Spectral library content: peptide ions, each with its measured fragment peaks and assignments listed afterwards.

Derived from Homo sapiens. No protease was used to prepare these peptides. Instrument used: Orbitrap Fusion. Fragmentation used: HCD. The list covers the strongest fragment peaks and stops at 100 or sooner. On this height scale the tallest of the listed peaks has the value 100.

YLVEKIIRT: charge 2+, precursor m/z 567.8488
84.0443 3 imm. E-H2O
84.0806 86 imm. K-NH3
86.0963 23 imm. L/I
100.8312 3
101.0708 2
101.1072 6 imm. K
102.0548 2 y(1)-H2O
112.0868 3 imm. R-NH3
115.0864 2
129.1022 100
136.0756 38 imm. Y
157.1083 2
173.4809 6
175.1189 5
183.1492 16
185.1650 5
197.1650 4
200.1759 3
201.1235 3
209.0922 3
210.1603 5
211.1442 5
213.1599 3
215.1392 2
225.1711 4
226.1188 8
228.1708 7
229.1184 8
240.1343 5
245.0770 7
246.1812 2
249.1599 25 a(2)
253.1661 2
257.1609 4
274.1875 3
276.1665 2 y(2)
277.1549 14 b(2)
303.1455 6
313.2596 2
315.7189 2 y(5)^2
321.1560 3
323.2443 2
328.1872 2
337.1504 2
338.1826 2
341.2545 3
358.1610 11
371.2321 3 y(6)-H2O^2
376.2233 2 b(3)
389.2508 3 y(3)
416.2283 2
420.2243 3
429.7748 6 y(7)^2
437.2511 4
451.2668 3
456.2820 3
457.2301 3
470.2976 2 internal LVEK
471.2440 2
486.3171 4 y(8)^2
500.2784 2
502.3352 9 y(4)
508.3198 2 b(8)^2
509.2913 3
515.2619 2
516.2635 2
517.3250 2
517.7944 2
518.2958 8
529.3819 2
532.2883 13
533.2915 15
550.3354 9
558.8185 7
559.3181 10
562.2986 2
580.3094 12
630.4300 12 y(5)
640.4150 2
645.3721 4
646.3755 7
658.4252 2
663.4021 2
679.3774 25
695.3365 8
746.4401 4 b(6)
757.4930 4
759.4720 20 y(6)
773.4299 3
774.4327 8
794.4040 29
808.4200 17
858.5408 26 y(7)
860.4821 2
861.4824 2
888.4764 7
907.4879 83
971.6234 2 y(8)
1006.5563 36
1016.5447 3
P(correct): 99%

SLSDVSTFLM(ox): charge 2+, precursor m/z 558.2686
84.0447 18
84.0811 21
86.0968 100 imm. L/I
87.0557 4
101.0714 15
102.0553 4 y(1)-CH4SO
110.0719 11
115.0871 3
120.0814 24 imm. F
129.1029 15
132.1026 48
136.0764 9
157.1344 5
166.0542 53 y(1)
173.1295 53 a(2)
173.4795 6
174.0563 3
183.1505 9
189.0880 3
197.1299 7
199.1817 4
201.1248 22 b(2)
203.1404 24
209.1413 4
211.1453 8
215.1404 6 y(2)-CH4SO
221.1296 3
227.1771 3
231.1510 4
233.1666 4
242.1516 20
243.1356 13
260.1625 13 a(3)
279.1394 24 y(2)
282.1833 8
314.1371 10
318.1471 7 internal STF-H2O
336.1577 3 internal STF
371.2464 5
385.1753 6 b(4)-H2O
389.2576 15
403.1858 6 b(4)
413.2790 14
426.2088 8 y(3)
449.2442 4 internal STFL
457.1767 7
474.2594 6 a(5)
484.2440 9 b(5)-H2O
492.2245 13
492.2859 13
492.7241 20
492.7870 17
502.2546 21 b(5)
524.2768 6
527.2585 11 y(4)
529.1669 6
540.2634 6
543.2331 3
548.2501 4
548.8311 4
549.2650 10 precursor-H2O^2
573.8146 4
574.1891 3
581.8520 4
584.1885 4
585.1913 7
586.1860 8
586.2995 3
589.2896 4 b(6)
595.3127 4
596.1861 3
601.3399 4
601.4627 3
614.2907 34 y(5)
618.8103 3
634.1949 3
671.2731 7
684.3771 10
697.2758 4
698.2732 9
699.2700 18
702.3879 23
713.3607 4 y(6)
726.4092 17
742.2969 6
801.3837 4
812.3554 6
819.3947 4 b(8)-H2O
837.4048 4 b(8)
855.3830 9
856.3843 13
888.4515 4
912.5258 28
915.4203 12 y(8)
916.4980 4
932.4788 5 b(9)-H2O
950.4926 9 b(9)
983.5631 23
984.4413 5
984.5663 24
P(correct): 99%

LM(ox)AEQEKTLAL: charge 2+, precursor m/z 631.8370
101.0707 6 imm. Q
101.1072 4 imm. K
102.0548 5 imm. E
110.0711 15
120.0806 20
129.1020 68
132.1017 18 y(1)
136.0755 6
141.1021 22
155.1179 5
157.1333 8
166.0862 4
167.1179 5
169.1335 12
173.0921 4
173.4826 26
180.1018 100
185.1284 9 y(2)-H2O
187.1440 13
191.0847 5
197.1284 13 b(2)-CH4SO
197.1651 6
201.0868 4
203.1389 28 y(2)
214.1915 4
215.1385 10
219.0795 6
229.1183 6
235.1076 7
240.0979 7
240.1342 10
244.1002 10
258.1086 12
261.1269 28 b(2)
263.1032 4
271.2130 13
295.2132 7
299.2075 4
313.2236 9
320.1242 4
329.1455 6 internal AEQ
332.1642 13 b(3)
348.1214 7 internal M(ox)AE
352.2336 5
370.2450 6
382.2452 11
391.1619 11
410.2382 5
414.2712 7 internal KTLA
418.2819 5
435.2041 8
458.1877 6 internal AEQE
461.2066 7 b(4)
465.2249 4 b(8)-H2O^2
465.7248 4 b(8)-H2O^2+i
467.2609 6
474.2324 7 b(8)^2
485.2736 9
516.7722 5
517.2739 6
517.3145 5
522.2672 4
530.7704 10 b(9)^2
545.3665 7 y(5)
557.7817 5 b(10)-NH3^2
566.2896 37 b(10)^2
573.2600 10
582.3295 7
582.8328 9
586.3343 4
589.2650 5 b(5)
599.8391 7 precursor-CH4SO^2
604.3459 26
605.1735 11
605.2637 8
605.3570 9
614.3304 22
615.3151 5
622.7638 5
622.8282 7 precursor-H2O^2
623.2675 7
623.3332 12
651.3101 6
654.3090 5 b(6)-CH4SO
674.4102 6 y(6)
687.3298 8
706.8838 5
718.3071 9 b(6)
719.1985 5
782.4051 11 b(7)-CH4SO
800.4160 10
802.4612 6 y(7)
846.4033 5 b(7)
871.4508 8
929.4404 4 b(8)-H2O
931.5109 6 y(8)
947.4485 12 b(8)
1002.5461 22 y(9)
1060.5337 15 b(9)
1061.5355 21
P(correct): 99%